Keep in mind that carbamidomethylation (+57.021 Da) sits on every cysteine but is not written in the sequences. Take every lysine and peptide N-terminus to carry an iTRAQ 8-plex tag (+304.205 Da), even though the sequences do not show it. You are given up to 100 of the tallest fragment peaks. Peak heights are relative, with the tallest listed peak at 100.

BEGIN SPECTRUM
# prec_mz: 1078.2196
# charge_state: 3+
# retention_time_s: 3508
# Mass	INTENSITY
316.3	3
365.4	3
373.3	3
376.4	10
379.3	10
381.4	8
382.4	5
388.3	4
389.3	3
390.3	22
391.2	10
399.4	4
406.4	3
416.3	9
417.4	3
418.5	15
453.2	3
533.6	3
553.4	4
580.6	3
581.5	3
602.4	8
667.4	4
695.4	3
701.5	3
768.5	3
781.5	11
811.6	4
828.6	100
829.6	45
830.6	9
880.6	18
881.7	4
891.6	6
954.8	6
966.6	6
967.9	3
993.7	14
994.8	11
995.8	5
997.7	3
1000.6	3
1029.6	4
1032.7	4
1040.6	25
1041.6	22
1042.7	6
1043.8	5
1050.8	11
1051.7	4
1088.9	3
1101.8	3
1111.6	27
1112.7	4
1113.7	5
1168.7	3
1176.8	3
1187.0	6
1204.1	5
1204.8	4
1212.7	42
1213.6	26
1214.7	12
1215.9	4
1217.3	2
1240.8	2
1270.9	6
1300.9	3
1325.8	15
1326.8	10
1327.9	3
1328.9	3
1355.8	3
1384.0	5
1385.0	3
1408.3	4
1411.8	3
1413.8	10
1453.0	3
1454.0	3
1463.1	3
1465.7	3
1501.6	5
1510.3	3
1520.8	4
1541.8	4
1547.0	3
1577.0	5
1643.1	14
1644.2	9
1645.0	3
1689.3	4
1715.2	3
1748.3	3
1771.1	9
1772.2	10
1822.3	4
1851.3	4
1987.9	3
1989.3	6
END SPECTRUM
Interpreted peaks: 416.3 -> y4 | 602.4 -> y6 +GE | 828.6 -> y8 +PE | 1040.6 -> y10 +PD | 1111.6 -> y11 +A | 1212.7 -> y12 +T | 1325.8 -> y13 +I | 1408.3 -> y28^2 | 418.5 -> b1 +I | 781.5 -> b4 +YAE | 880.6 -> b5 +V | 993.7 -> b6 +L | 1050.8 -> b7 +G | 1270.9 -> b9 +YG | 1384.0 -> b10 +L | 1643.1 -> b13 +SGD | 1771.1 -> b15 +AG | 954.8 -> b16^2 +H | 399.4 -> y4-17 | 1032.7 -> b7-18 | 390.3 -> a1 | 417.4 -> y4+i | 829.6 -> y8+i | 881.7 -> b5+i | 994.8 -> b6+i | 1051.7 -> b7+i | 1112.7 -> y11+i | 1213.6 -> y12+i | 1385.0 -> b10+i | 1644.2 -> b13+i | 1772.2 -> b15+i
Candidate peptides:
1) IYAEVLGYGLSGDAGHITAPDPEGEGALR (prob. 99%)
Modified residues: only the fixed ones
Elemental formula: C136[13C]7H222N37[15N]O47
Monoisotopic mass: 3231.6355 Da
Intensity explained: 60%
Backbone bonds with an ion: 16 of 28
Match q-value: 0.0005
Source protein: 3-oxoacyl-[acyl-carrier-protein] synthase, mitochondrial (Oxsm, G3V6R7)
Position in protein: 295-323
Residues whose order the peaks leave open: Y2-E4, Y8-G9, S11-D13, A14-G15, P20-D21, P22-E23, G24-E25, G26-R29

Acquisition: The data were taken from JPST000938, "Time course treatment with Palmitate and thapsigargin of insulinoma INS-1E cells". Sample from Rattus rattus. Sample details: material: INS-1E insulinoma cells; strain: INS-1E. Protein digestion was performed with trypsin. Acquisition: CID on LTQ Orbitrap Velos. Fragments were measured at unit resolution, so match them within 0.5 m/z.